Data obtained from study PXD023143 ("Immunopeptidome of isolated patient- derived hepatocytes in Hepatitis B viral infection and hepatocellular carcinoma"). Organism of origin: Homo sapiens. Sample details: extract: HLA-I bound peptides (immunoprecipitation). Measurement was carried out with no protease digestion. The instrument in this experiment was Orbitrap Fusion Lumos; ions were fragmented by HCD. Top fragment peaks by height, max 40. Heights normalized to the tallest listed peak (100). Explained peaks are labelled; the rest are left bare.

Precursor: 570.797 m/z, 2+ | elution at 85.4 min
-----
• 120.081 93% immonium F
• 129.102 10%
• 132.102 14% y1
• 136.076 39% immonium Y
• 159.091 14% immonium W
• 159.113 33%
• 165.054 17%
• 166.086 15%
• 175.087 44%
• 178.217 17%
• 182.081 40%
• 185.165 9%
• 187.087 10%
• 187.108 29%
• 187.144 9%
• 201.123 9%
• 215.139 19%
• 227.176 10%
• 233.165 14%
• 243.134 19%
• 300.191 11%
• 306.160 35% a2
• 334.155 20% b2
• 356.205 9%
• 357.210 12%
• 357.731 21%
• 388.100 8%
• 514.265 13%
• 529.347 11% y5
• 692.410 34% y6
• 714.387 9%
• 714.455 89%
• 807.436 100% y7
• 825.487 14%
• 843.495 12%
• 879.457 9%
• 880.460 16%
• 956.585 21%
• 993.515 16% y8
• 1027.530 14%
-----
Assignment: FWDYGRIAL
Est. probability: 99%
Modifications: none | Theoretical neutral mass: 1139.5764 Da | Bond coverage: 5 of 8 | Source protein: Mechanosensitive cation channel TMEM63A (TMEM63A, O94886) | Species: Homo sapiens